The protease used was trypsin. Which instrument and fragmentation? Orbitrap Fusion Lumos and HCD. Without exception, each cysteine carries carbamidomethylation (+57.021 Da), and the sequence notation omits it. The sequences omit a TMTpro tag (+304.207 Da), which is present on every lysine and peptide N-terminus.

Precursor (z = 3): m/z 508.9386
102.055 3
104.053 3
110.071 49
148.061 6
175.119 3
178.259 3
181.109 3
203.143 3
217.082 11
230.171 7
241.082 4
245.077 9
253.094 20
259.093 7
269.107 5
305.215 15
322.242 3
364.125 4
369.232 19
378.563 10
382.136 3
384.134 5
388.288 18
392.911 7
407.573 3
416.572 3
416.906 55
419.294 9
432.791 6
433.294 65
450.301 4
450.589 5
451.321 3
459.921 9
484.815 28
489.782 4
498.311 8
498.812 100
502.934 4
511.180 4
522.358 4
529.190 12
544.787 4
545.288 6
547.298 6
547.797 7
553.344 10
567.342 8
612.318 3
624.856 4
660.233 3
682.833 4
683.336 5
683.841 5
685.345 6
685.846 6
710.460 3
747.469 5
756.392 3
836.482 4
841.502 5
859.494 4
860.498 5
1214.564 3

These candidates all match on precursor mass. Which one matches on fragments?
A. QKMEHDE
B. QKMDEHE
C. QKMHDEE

Option C. Totals of matched b and y ions: 5 for A, 5 for B and 7 for C.

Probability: 95%
Labelled peaks:
498.812  b3++
433.294  b2++
110.071  immonium H
253.094  int(HD)
305.215  intact tag
529.190  y4
217.082  int(DE-CO)
245.077  int(DE)
567.342  b4++
259.093  y2-H2O
148.061  y1
384.134  int(MHD)
269.107  int(MH)
624.856  b5++
502.934  p-H2O+++
511.180  y4-H2O
364.125  int(HDE-H2O)
104.053  immonium M
382.136  int(HDE)
102.055  immonium E
660.233  y5